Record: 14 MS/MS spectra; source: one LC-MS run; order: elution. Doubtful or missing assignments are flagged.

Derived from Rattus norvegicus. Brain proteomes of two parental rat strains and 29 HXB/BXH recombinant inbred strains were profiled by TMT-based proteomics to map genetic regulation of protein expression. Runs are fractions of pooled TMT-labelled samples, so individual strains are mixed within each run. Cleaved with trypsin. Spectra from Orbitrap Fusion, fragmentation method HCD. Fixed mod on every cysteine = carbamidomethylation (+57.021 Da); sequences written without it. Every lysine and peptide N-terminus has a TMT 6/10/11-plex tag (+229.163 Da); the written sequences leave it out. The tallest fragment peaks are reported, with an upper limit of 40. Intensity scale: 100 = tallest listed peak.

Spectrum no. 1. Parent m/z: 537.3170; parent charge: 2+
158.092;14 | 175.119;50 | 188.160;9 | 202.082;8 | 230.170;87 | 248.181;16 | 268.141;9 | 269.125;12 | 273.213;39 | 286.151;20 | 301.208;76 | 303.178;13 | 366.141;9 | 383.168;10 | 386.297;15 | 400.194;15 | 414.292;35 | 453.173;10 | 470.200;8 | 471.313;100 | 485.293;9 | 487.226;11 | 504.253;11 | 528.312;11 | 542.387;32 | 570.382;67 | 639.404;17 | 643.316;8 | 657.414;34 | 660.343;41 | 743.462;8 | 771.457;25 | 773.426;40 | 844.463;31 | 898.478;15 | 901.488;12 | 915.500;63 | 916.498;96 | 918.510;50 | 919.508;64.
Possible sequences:
#1 AIGVSNQR | firm, 99%
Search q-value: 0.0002 | Neutral mass: 1072.619 Da | Stretches of unproven order: none
Ions assigned:
158.092;14 = y1-NH3 | 175.119;50 = y1 | 188.160;9 = unknown | 202.082;8 = int. SN | 230.170;87 = intact tag | 248.181;16 = unknown | 268.141;9 = unknown | 269.125;12 = unknown | 273.213;39 = a1 | 286.151;20 = y2-NH3 | 301.208;76 = b1 | 303.178;13 = y2 | 366.141;9 = unknown | 383.168;10 = unknown | 386.297;15 = a2 | 400.194;15 = y3-NH3 | 414.292;35 = b2 | 453.173;10 = unknown | 470.200;8 = unknown | 471.313;100 = b3 | 485.293;9 = unknown | 487.226;11 = y4-NH3 | 504.253;11 = y4 | 528.312;11 = precursor-H2O^2 | 542.387;32 = a4 | 570.382;67 = b4 | 639.404;17 = b5-H2O | 643.316;8 = y6-NH3 | 657.414;34 = b5 | 660.343;41 = y6 | 743.462;8 = a6 | 771.457;25 = b6 | 773.426;40 = y7 | 844.463;31 = unknown | 898.478;15 = unknown | 901.488;12 = unknown | 915.500;63 = unknown | 916.498;96 = unknown | 918.510;50 = unknown | 919.508;64 = unknown.

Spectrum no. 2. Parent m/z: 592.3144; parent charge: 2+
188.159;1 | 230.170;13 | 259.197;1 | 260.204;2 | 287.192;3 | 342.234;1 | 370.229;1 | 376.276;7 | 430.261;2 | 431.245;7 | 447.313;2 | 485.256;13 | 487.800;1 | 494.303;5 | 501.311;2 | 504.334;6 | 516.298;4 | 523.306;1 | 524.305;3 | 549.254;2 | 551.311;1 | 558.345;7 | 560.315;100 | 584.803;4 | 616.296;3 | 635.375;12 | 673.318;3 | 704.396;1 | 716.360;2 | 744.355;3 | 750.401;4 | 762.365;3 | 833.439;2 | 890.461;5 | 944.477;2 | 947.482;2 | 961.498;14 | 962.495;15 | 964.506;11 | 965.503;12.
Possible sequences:
#1 GM[Oxidation]DMGAK | good, 90%
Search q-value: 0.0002 | Source protein: Prolow-density lipoprotein receptor-related protein 1 (Lrp1, G3V928) | Protein positions: 541-547 | Neutral mass: 1182.614 Da | Stretches of unproven order: none
Ions assigned:
188.159;1 = unknown | 230.170;13 = intact tag | 259.197;1 = a1 | 260.204;2 = unknown | 287.192;3 = b1 | 342.234;1 = unknown | 370.229;1 = b2-CH4SO | 376.276;7 = y1 | 430.261;2 = unknown | 431.245;7 = unknown | 447.313;2 = y2 | 485.256;13 = b3-CH4SO | 487.800;1 = unknown | 494.303;5 = unknown | 501.311;2 = unknown | 504.334;6 = y3 | 516.298;4 = unknown | 523.306;1 = unknown | 524.305;3 = unknown | 549.254;2 = b3 | 551.311;1 = unknown | 558.345;7 = unknown | 560.315;100 = precursor-CH4SO^2 | 584.803;4 = unknown | 616.296;3 = b4-CH4SO | 635.375;12 = y4 | 673.318;3 = b5-CH4SO | 704.396;1 = unknown | 716.360;2 = unknown | 744.355;3 = b6-CH4SO | 750.401;4 = y5 | 762.365;3 = unknown | 833.439;2 = y6-CH4SO | 890.461;5 = unknown | 944.477;2 = unknown | 947.482;2 = unknown | 961.498;14 = unknown | 962.495;15 = unknown | 964.506;11 = unknown | 965.503;12 = unknown.

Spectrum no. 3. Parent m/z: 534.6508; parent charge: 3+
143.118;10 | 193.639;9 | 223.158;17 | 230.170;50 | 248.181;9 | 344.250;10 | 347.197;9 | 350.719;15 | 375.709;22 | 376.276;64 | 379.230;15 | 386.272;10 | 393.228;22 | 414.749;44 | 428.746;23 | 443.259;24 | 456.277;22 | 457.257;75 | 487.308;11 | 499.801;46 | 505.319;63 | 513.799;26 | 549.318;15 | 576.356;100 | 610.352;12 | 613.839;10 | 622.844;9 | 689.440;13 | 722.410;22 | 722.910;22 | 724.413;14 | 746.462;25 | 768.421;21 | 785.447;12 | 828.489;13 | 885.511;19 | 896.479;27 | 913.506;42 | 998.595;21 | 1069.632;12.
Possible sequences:
#1 RSPGTGAGLAEK | firm, 99%
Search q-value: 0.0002 | Source protein: Gap junction beta-1 protein (Gjb1, P08033) | Protein positions: 265-276 | Neutral mass: 1600.931 Da | Stretches of unproven order: S2-G6
Ions assigned:
143.118;10 = unknown | 193.639;9 = b1^2 | 223.158;17 = unknown | 230.170;50 = intact tag | 248.181;9 = unknown | 344.250;10 = unknown | 347.197;9 = unknown | 350.719;15 = unknown | 375.709;22 = unknown | 376.276;64 = y1 | 379.230;15 = unknown | 386.272;10 = b1 | 393.228;22 = b6^2 | 414.749;44 = unknown | 428.746;23 = b7^2 | 443.259;24 = unknown | 456.277;22 = b2-NH3 | 457.257;75 = b8^2 | 487.308;11 = y2-H2O | 499.801;46 = unknown | 505.319;63 = y2 | 513.799;26 = b9^2 | 549.318;15 = b10^2 | 576.356;100 = y3 | 610.352;12 = b4-NH3 | 613.839;10 = b11^2 | 622.844;9 = unknown | 689.440;13 = y4 | 722.410;22 = unknown | 722.910;22 = unknown | 724.413;14 = unknown | 746.462;25 = y5 | 768.421;21 = b6-NH3 | 785.447;12 = b6 | 828.489;13 = unknown | 885.511;19 = a8 | 896.479;27 = b8-NH3 | 913.506;42 = b8 | 998.595;21 = unknown | 1069.632;12 = unknown.

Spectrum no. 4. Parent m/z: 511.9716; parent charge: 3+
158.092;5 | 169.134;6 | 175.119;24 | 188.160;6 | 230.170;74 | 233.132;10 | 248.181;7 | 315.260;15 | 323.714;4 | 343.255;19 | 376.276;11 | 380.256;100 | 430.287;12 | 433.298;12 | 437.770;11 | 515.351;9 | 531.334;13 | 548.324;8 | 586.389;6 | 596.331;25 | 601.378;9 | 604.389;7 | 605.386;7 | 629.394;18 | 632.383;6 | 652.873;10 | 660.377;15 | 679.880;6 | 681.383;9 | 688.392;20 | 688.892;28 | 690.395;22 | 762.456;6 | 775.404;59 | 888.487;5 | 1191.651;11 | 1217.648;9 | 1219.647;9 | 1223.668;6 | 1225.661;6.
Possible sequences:
#1 ISTEDINKR | firm, 99%
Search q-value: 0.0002 | Neutral mass: 1532.893 Da | Stretches of unproven order: N7-K8
Ions assigned:
158.092;5 = y1-NH3 | 169.134;6 = unknown | 175.119;24 = y1 | 188.160;6 = unknown | 230.170;74 = intact tag | 233.132;10 = unknown | 248.181;7 = unknown | 315.260;15 = a1 | 323.714;4 = y3^2 | 343.255;19 = b1 | 376.276;11 = unknown | 380.256;100 = y4^2 | 430.287;12 = b2 | 433.298;12 = unknown | 437.770;11 = y5^2 | 515.351;9 = y2-NH3 | 531.334;13 = b3 | 548.324;8 = unknown | 586.389;6 = unknown | 596.331;25 = y8^2 | 601.378;9 = unknown | 604.389;7 = unknown | 605.386;7 = unknown | 629.394;18 = y3-NH3 | 632.383;6 = a4 | 652.873;10 = unknown | 660.377;15 = b4 | 679.880;6 = unknown | 681.383;9 = unknown | 688.392;20 = unknown | 688.892;28 = unknown | 690.395;22 = unknown | 762.456;6 = unknown | 775.404;59 = b5 | 888.487;5 = b6 | 1191.651;11 = y8 | 1217.648;9 = unknown | 1219.647;9 = unknown | 1223.668;6 = unknown | 1225.661;6 = unknown.

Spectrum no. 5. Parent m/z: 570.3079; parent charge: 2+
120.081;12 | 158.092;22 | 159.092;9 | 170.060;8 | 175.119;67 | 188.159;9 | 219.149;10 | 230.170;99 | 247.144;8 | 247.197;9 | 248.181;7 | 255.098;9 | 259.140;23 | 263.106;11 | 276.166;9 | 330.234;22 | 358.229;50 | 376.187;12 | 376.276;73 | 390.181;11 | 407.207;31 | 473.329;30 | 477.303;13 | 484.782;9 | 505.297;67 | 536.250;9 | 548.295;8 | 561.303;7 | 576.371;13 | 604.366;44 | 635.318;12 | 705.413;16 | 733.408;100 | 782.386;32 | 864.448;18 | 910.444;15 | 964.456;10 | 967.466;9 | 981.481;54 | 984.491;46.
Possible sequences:
#1 QFVEMTR | firm, 99%
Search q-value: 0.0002 | Source protein: Coatomer subunit delta (Arcn1, Q66H80) | Protein positions: 20-26 | Neutral mass: 1138.601 Da | Stretches of unproven order: none
Ions assigned:
120.081;12 = F immonium | 158.092;22 = y1-NH3 | 159.092;9 = unknown | 170.060;8 = unknown | 175.119;67 = y1 | 188.159;9 = unknown | 219.149;10 = int. FV-CO | 230.170;99 = intact tag | 247.144;8 = int. FV | 247.197;9 = unknown | 248.181;7 = unknown | 255.098;9 = unknown | 259.140;23 = y2-NH3 | 263.106;11 = unknown | 276.166;9 = y2 | 330.234;22 = a1 | 358.229;50 = b1 | 376.187;12 = int. FVE | 376.276;73 = unknown | 390.181;11 = y3-NH3 | 407.207;31 = y3 | 473.329;30 = unknown | 477.303;13 = a2 | 484.782;9 = unknown | 505.297;67 = b2 | 536.250;9 = y4 | 548.295;8 = unknown | 561.303;7 = precursor-H2O^2 | 576.371;13 = a3 | 604.366;44 = b3 | 635.318;12 = y5 | 705.413;16 = a4 | 733.408;100 = b4 | 782.386;32 = y6 | 864.448;18 = b5 | 910.444;15 = unknown | 964.456;10 = unknown | 967.466;9 = unknown | 981.481;54 = unknown | 984.491;46 = unknown.

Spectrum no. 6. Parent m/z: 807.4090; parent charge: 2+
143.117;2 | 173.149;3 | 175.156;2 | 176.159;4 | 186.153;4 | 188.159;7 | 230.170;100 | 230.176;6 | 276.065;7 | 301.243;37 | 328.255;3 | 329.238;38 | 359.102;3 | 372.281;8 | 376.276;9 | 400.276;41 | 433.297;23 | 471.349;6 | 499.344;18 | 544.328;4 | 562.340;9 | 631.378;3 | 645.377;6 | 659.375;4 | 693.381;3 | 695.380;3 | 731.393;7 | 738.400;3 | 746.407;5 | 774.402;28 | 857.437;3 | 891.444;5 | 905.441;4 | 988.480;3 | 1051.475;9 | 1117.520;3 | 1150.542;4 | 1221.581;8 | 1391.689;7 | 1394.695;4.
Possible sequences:
#1 VAVCDM[Oxidation]MEGK | tentative, 50%
#2 VAVCDMM[Oxidation]EGK | tentative, 50%
The doubt is over which residue is modified.
Source protein: Ubiquitin-conjugating enzyme E2 Z (Ube2z, Q3B7D1) | Protein positions: 253-262 | Neutral mass: 1612.803 Da
Ions assigned for the leading candidate:
143.117;2 = unknown | 173.149;3 = unknown | 175.156;2 = unknown | 176.159;4 = unknown | 186.153;4 = unknown | 188.159;7 = unknown | 230.170;100 = intact tag | 230.176;6 = unknown | 276.065;7 = int. CD | 301.243;37 = a1 | 328.255;3 = unknown | 329.238;38 = b1 | 359.102;3 = unknown | 372.281;8 = a2 | 376.276;9 = y1 | 400.276;41 = b2 | 433.297;23 = y2 | 471.349;6 = a3 | 499.344;18 = b3 | 544.328;4 = y3-H2O | 562.340;9 = y3 | 631.378;3 = a4 | 645.377;6 = unknown | 659.375;4 = b4 | 693.381;3 = y4 | 695.380;3 = unknown | 731.393;7 = unknown | 738.400;3 = unknown | 746.407;5 = a5 | 774.402;28 = b5 | 857.437;3 = b6-CH4SO | 891.444;5 = y6-CH4SO | 905.441;4 = unknown | 988.480;3 = b7-CH4SO | 1051.475;9 = y7-CH4SO | 1117.520;3 = b8-CH4SO | 1150.542;4 = y8-CH4SO | 1221.581;8 = y9-CH4SO | 1391.689;7 = unknown | 1394.695;4 = unknown.

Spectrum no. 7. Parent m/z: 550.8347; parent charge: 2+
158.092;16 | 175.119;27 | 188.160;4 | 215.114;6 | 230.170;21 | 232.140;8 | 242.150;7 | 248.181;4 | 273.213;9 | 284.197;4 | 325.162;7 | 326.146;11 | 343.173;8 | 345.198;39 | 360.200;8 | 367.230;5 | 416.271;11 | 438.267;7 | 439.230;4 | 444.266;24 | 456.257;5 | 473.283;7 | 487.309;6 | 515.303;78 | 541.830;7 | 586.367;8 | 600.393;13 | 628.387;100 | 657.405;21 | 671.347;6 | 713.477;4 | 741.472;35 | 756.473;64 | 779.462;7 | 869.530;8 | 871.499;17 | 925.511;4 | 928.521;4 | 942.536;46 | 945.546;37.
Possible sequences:
#1 DVALLQGR | firm, 99%
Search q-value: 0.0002 | Source protein: Melanoma-associated antigen D1 (Maged2, A0A0G2K8U1) | Protein positions: 275-282 | Neutral mass: 1099.655 Da | Stretches of unproven order: none
Ions assigned:
158.092;16 = y1-NH3 | 175.119;27 = y1 | 188.160;4 = unknown | 215.114;6 = y2-NH3 | 230.170;21 = intact tag | 232.140;8 = y2 | 242.150;7 = int. LQ | 248.181;4 = unknown | 273.213;9 = unknown | 284.197;4 = int. VAL | 325.162;7 = unknown | 326.146;11 = unknown | 343.173;8 = y3-NH3 | 345.198;39 = b1 | 360.200;8 = y3 | 367.230;5 = unknown | 416.271;11 = a2 | 438.267;7 = unknown | 439.230;4 = unknown | 444.266;24 = b2 | 456.257;5 = y4-NH3 | 473.283;7 = y4 | 487.309;6 = a3 | 515.303;78 = b3 | 541.830;7 = precursor-H2O^2 | 586.367;8 = y5 | 600.393;13 = a4 | 628.387;100 = b4 | 657.405;21 = y6 | 671.347;6 = unknown | 713.477;4 = a5 | 741.472;35 = b5 | 756.473;64 = y7 | 779.462;7 = unknown | 869.530;8 = b6 | 871.499;17 = unknown | 925.511;4 = unknown | 928.521;4 = unknown | 942.536;46 = unknown | 945.546;37 = unknown.

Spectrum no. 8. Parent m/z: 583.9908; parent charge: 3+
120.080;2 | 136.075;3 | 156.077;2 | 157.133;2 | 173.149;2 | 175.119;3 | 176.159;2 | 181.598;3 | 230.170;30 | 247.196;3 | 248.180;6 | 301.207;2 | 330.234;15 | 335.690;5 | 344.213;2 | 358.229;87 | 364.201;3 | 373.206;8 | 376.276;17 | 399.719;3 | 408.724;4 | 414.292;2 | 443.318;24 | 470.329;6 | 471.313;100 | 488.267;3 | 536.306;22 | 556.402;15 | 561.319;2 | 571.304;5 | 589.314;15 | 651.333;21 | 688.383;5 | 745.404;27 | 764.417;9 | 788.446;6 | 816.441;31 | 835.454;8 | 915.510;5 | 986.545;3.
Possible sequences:
#1 NSGTVGAVALDCK | firm, 99%
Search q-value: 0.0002 | Source protein: Isoaspartyl peptidase/L-asparaginase (Asrgl1, Q8VI04) | Protein positions: 188-200 | Neutral mass: 1748.951 Da | Stretches of unproven order: S2-G3
Ions assigned:
120.080;2 = unknown | 136.075;3 = unknown | 156.077;2 = unknown | 157.133;2 = unknown | 173.149;2 = unknown | 175.119;3 = unknown | 176.159;2 = unknown | 181.598;3 = unknown | 230.170;30 = intact tag | 247.196;3 = unknown | 248.180;6 = unknown | 301.207;2 = unknown | 330.234;15 = unknown | 335.690;5 = unknown | 344.213;2 = b1 | 358.229;87 = unknown | 364.201;3 = unknown | 373.206;8 = unknown | 376.276;17 = y1 | 399.719;3 = unknown | 408.724;4 = unknown | 414.292;2 = unknown | 443.318;24 = unknown | 470.329;6 = unknown | 471.313;100 = unknown | 488.267;3 = b3 | 536.306;22 = y2 | 556.402;15 = unknown | 561.319;2 = a4 | 571.304;5 = b4-H2O | 589.314;15 = b4 | 651.333;21 = y3 | 688.383;5 = b5 | 745.404;27 = b6 | 764.417;9 = y4 | 788.446;6 = a7 | 816.441;31 = b7 | 835.454;8 = y5 | 915.510;5 = b8 | 986.545;3 = b9.

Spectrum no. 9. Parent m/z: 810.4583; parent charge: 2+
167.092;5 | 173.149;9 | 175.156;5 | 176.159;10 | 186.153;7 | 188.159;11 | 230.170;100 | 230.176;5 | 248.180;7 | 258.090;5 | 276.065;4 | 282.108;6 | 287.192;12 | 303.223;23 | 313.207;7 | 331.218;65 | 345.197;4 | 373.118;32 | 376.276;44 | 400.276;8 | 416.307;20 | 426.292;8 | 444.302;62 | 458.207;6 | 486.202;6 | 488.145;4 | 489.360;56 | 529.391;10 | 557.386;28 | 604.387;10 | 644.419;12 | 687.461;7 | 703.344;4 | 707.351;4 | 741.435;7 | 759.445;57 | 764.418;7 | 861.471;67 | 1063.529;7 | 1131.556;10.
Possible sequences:
#1 TLISDPCDIK | firm, 99%
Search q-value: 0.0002 | Source protein: Protein arginine N-methyltransferase 3 (Prmt3, O70467) | Protein positions: 408-417 | Neutral mass: 1618.902 Da | Stretches of unproven order: none
Ions assigned:
167.092;5 = unknown | 173.149;9 = unknown | 175.156;5 = unknown | 176.159;10 = unknown | 186.153;7 = unknown | 188.159;11 = unknown | 230.170;100 = intact tag | 230.176;5 = unknown | 248.180;7 = unknown | 258.090;5 = int. PC | 276.065;4 = int. CD | 282.108;6 = unknown | 287.192;12 = unknown | 303.223;23 = a1 | 313.207;7 = unknown | 331.218;65 = b1 | 345.197;4 = unknown | 373.118;32 = int. DPC | 376.276;44 = y1 | 400.276;8 = unknown | 416.307;20 = a2 | 426.292;8 = b2-H2O | 444.302;62 = b2 | 458.207;6 = unknown | 486.202;6 = int. PCDI | 488.145;4 = int. DPCD | 489.360;56 = y2 | 529.391;10 = a3 | 557.386;28 = b3 | 604.387;10 = y3 | 644.419;12 = b4 | 687.461;7 = unknown | 703.344;4 = unknown | 707.351;4 = unknown | 741.435;7 = b5-H2O | 759.445;57 = b5 | 764.418;7 = y4 | 861.471;67 = y5 | 1063.529;7 = y7 | 1131.556;10 = b8.

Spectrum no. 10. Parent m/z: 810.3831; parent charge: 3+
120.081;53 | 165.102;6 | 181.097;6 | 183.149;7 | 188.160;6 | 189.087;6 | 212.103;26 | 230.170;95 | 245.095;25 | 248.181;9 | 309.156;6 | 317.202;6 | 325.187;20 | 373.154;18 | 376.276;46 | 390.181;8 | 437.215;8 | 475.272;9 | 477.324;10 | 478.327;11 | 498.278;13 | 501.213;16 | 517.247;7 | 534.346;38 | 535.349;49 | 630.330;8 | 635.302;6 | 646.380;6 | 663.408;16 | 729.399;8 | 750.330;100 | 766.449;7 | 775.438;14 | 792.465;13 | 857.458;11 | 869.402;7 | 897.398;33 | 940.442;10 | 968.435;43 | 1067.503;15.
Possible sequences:
#1 STGCDFAVSPNLM[Oxidation]PMQQIST | tentative, 50%
#2 STGCDFAVSPNLMPM[Oxidation]QQIST | tentative, 40%
The doubt is over which residue is modified.
Source protein: Succinyl-CoA:3-ketoacid coenzyme A transferase 1, mitochondrial (Oxct1, B2GV06) | Protein positions: 501-520 | Neutral mass: 2428.127 Da
Ions assigned for the leading candidate:
120.081;53 = F immonium | 165.102;6 = unknown | 181.097;6 = unknown | 183.149;7 = unknown | 188.160;6 = unknown | 189.087;6 = y2-H2O | 212.103;26 = unknown | 230.170;95 = intact tag | 245.095;25 = unknown | 248.181;9 = unknown | 309.156;6 = unknown | 317.202;6 = b1 | 325.187;20 = int. PNL | 373.154;18 = unknown | 376.276;46 = unknown | 390.181;8 = unknown | 437.215;8 = unknown | 475.272;9 = b3 | 477.324;10 = unknown | 478.327;11 = unknown | 498.278;13 = unknown | 501.213;16 = unknown | 517.247;7 = unknown | 534.346;38 = unknown | 535.349;49 = unknown | 630.330;8 = unknown | 635.302;6 = b4 | 646.380;6 = unknown | 663.408;16 = unknown | 729.399;8 = unknown | 750.330;100 = b5 | 766.449;7 = unknown | 775.438;14 = unknown | 792.465;13 = unknown | 857.458;11 = unknown | 869.402;7 = a6 | 897.398;33 = b6 | 940.442;10 = a7 | 968.435;43 = b7 | 1067.503;15 = b8.

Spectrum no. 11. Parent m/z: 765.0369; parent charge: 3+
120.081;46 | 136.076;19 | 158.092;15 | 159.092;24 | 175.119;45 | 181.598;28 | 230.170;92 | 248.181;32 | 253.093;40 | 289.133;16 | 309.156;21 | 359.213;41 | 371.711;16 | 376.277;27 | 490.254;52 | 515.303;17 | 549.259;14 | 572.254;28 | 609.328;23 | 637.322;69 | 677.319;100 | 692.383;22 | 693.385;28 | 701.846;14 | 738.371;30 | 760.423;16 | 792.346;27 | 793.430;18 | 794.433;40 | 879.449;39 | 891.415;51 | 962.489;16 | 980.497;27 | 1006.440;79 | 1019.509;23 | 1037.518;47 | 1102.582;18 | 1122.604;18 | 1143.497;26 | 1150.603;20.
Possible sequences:
#1 EMFEITGLHDVDQGWMR | firm, 99%
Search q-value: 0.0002 | Source protein: Chitinase domain-containing protein 1 (Chid1, A0JPQ9) | Protein positions: 119-135 | Neutral mass: 2292.089 Da | Stretches of unproven order: E4-I5, G14-M16
Ions assigned:
120.081;46 = F immonium | 136.076;19 = unknown | 158.092;15 = y1-NH3 | 159.092;24 = W immonium | 175.119;45 = y1 | 181.598;28 = unknown | 230.170;92 = intact tag | 248.181;32 = unknown | 253.093;40 = int. HD | 289.133;16 = y2-NH3 | 309.156;21 = unknown | 359.213;41 = b1 | 371.711;16 = unknown | 376.277;27 = unknown | 490.254;52 = b2 | 515.303;17 = unknown | 549.259;14 = y4 | 572.254;28 = y9^2 | 609.328;23 = a3 | 637.322;69 = b3 | 677.319;100 = y5 | 692.383;22 = unknown | 693.385;28 = unknown | 701.846;14 = b10^2 | 738.371;30 = unknown | 760.423;16 = unknown | 792.346;27 = y6 | 793.430;18 = unknown | 794.433;40 = unknown | 879.449;39 = b5 | 891.415;51 = y7 | 962.489;16 = b6-H2O | 980.497;27 = b6 | 1006.440;79 = y8 | 1019.509;23 = b7-H2O | 1037.518;47 = b7 | 1102.582;18 = unknown | 1122.604;18 = a8 | 1143.497;26 = y9 | 1150.603;20 = b8.

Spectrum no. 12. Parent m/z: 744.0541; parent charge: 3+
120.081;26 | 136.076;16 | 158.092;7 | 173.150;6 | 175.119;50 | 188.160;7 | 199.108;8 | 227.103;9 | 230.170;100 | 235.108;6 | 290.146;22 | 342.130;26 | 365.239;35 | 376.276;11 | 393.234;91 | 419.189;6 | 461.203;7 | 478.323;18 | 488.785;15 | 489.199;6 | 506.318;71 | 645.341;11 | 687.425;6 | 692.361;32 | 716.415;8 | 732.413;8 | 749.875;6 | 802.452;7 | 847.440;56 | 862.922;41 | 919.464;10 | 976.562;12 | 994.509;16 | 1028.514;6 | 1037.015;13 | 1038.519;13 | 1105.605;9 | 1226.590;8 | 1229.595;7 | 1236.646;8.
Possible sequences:
#1 YLPEDFMESLKEDR | firm, 99%
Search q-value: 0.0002 | Source protein: Protein-tyrosine kinase 2-beta (Ptk2b, P70600) | Protein positions: 135-148 | Neutral mass: 2229.140 Da | Stretches of unproven order: P3-E4, S9-K11
Ions assigned:
120.081;26 = F immonium | 136.076;16 = Y immonium | 158.092;7 = y1-NH3 | 173.150;6 = unknown | 175.119;50 = y1 | 188.160;7 = unknown | 199.108;8 = int. PE-CO | 227.103;9 = int. PE | 230.170;100 = intact tag | 235.108;6 = unknown | 290.146;22 = y2 | 342.130;26 = int. PED | 365.239;35 = a1 | 376.276;11 = unknown | 393.234;91 = b1 | 419.189;6 = y3 | 461.203;7 = int. MESL | 478.323;18 = a2 | 488.785;15 = y6^2 | 489.199;6 = int. PEDF | 506.318;71 = b2 | 645.341;11 = unknown | 687.425;6 = int. ESLK | 692.361;32 = y9^2 | 716.415;8 = unknown | 732.413;8 = b4 | 749.875;6 = y10^2 | 802.452;7 = unknown | 847.440;56 = b5 | 862.922;41 = y12^2 | 919.464;10 = y13^2 | 976.562;12 = y6 | 994.509;16 = b6 | 1028.514;6 = b13^2 | 1037.015;13 = unknown | 1038.519;13 = unknown | 1105.605;9 = y7 | 1226.590;8 = unknown | 1229.595;7 = unknown | 1236.646;8 = y8.

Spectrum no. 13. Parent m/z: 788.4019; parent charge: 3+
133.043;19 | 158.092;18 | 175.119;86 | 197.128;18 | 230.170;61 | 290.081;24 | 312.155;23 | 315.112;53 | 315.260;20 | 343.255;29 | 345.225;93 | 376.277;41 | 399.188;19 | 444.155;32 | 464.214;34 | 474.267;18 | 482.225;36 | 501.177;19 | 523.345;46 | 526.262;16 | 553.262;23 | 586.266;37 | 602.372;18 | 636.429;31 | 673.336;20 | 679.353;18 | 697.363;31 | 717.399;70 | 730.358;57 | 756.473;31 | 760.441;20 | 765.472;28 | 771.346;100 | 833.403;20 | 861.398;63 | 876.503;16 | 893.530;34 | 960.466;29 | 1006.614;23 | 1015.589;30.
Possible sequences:
#1 AGEADGMVCEVSTAGIALLNR | good, 90%
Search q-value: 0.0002 | Source protein: Golgin B1 (Golgb1, G3V6A8) | Protein positions: 516-536 | Neutral mass: 2362.184 Da | Stretches of unproven order: A1-D5, C9-V11, S12-A14, G15-N20
Ions assigned:
133.043;19 = C(cam) immonium | 158.092;18 = y1-NH3 | 175.119;86 = y1 | 197.128;18 = unknown | 230.170;61 = intact tag | 290.081;24 = unknown | 312.155;23 = unknown | 315.112;53 = unknown | 315.260;20 = unknown | 343.255;29 = unknown | 345.225;93 = unknown | 376.277;41 = unknown | 399.188;19 = unknown | 444.155;32 = unknown | 464.214;34 = unknown | 474.267;18 = unknown | 482.225;36 = unknown | 501.177;19 = unknown | 523.345;46 = unknown | 526.262;16 = unknown | 553.262;23 = unknown | 586.266;37 = unknown | 602.372;18 = unknown | 636.429;31 = unknown | 673.336;20 = b5 | 679.353;18 = unknown | 697.363;31 = unknown | 717.399;70 = unknown | 730.358;57 = b6 | 756.473;31 = y7 | 760.441;20 = unknown | 765.472;28 = unknown | 771.346;100 = unknown | 833.403;20 = a7 | 861.398;63 = b7 | 876.503;16 = unknown | 893.530;34 = unknown | 960.466;29 = b8 | 1006.614;23 = unknown | 1015.589;30 = y10.

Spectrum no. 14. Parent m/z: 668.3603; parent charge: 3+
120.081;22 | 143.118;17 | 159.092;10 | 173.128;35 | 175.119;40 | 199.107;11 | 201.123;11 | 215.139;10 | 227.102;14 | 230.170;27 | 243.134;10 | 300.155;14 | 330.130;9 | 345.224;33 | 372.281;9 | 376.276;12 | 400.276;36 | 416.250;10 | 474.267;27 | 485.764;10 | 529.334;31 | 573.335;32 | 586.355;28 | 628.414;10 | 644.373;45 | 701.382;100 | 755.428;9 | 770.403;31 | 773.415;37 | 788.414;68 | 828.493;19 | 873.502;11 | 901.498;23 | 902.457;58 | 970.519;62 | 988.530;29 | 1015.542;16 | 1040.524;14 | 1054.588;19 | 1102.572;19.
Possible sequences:
#1 GLWDSLSIEEAVEAVR | firm, 99%
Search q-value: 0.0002 | Neutral mass: 2002.059 Da | Stretches of unproven order: G1-L2, A14-V15
Ions assigned:
120.081;22 = unknown | 143.118;17 = unknown | 159.092;10 = W immonium | 173.128;35 = int. SL-CO | 175.119;40 = y1 | 199.107;11 = unknown | 201.123;11 = int. SL | 215.139;10 = int. IE-CO | 227.102;14 = unknown | 230.170;27 = intact tag | 243.134;10 = int. IE | 300.155;14 = int. EAV | 330.130;9 = int. EEA | 345.224;33 = y3 | 372.281;9 = a2 | 376.276;12 = unknown | 400.276;36 = b2 | 416.250;10 = unknown | 474.267;27 = y4 | 485.764;10 = unknown | 529.334;31 = unknown | 573.335;32 = y5 | 586.355;28 = b3 | 628.414;10 = unknown | 644.373;45 = y6 | 701.382;100 = b4 | 755.428;9 = unknown | 770.403;31 = b5-H2O | 773.415;37 = y7 | 788.414;68 = b5 | 828.493;19 = unknown | 873.502;11 = a6 | 901.498;23 = b6 | 902.457;58 = y8 | 970.519;62 = b7-H2O | 988.530;29 = b7 | 1015.542;16 = y9 | 1040.524;14 = unknown | 1054.588;19 = unknown | 1102.572;19 = y10.